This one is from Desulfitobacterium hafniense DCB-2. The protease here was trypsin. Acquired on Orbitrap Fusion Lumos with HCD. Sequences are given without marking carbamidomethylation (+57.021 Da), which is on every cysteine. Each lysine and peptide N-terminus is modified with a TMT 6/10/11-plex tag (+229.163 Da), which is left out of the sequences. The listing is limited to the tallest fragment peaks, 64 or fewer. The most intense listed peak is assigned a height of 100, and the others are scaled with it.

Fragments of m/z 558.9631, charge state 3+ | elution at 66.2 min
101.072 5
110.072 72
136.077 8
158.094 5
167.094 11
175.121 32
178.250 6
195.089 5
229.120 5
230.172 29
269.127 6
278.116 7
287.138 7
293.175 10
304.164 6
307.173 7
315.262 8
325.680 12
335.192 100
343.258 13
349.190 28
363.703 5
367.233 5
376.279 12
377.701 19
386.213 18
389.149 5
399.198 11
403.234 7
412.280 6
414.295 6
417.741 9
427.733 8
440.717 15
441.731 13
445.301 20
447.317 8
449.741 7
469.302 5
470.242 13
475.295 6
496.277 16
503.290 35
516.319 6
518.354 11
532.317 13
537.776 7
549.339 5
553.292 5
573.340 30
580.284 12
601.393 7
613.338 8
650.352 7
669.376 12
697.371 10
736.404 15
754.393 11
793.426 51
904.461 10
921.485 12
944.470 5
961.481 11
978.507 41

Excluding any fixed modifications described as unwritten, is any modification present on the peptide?
No, nothing to report.

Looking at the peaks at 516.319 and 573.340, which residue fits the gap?
The spacing of 57.021 matches glycine (G), whose residue mass is 57.021.

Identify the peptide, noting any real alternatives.
LCGHGQGYGLVER (prob. 0.99)

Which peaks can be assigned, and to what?
175.12	y1
304.16	y2
403.23	y3
516.32	y4
573.34	y5
736.40	y6
793.43	y7
921.49	y8
978.51	y9
343.26	b1
503.29	b2
697.37	b4
349.19	b4(2+)
754.39	b5
377.70	b5(2+)
441.73	b6(2+)
470.24	b7(2+)
580.28	b9(2+)
158.09	y1-NH3
287.14	y2-NH3
904.46	y8-NH3
961.48	y9-NH3
315.26	a1
475.30	a2
532.32	a3
669.38	a4
553.29	precursor-NH3(3+)
167.09	int GH-CO
195.09	int GH
229.12	int VE
278.12	int GYG
101.07	imm. Q
110.07	imm. H
136.08	imm. Y
230.17	tag ion

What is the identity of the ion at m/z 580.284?
At m/z 580.284 the ion is b9(2+), which denotes the first 9 residues (LCGHGQGYG), charge 2+.

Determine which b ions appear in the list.
b1, b2, b4, b5, b6, b7 and b9.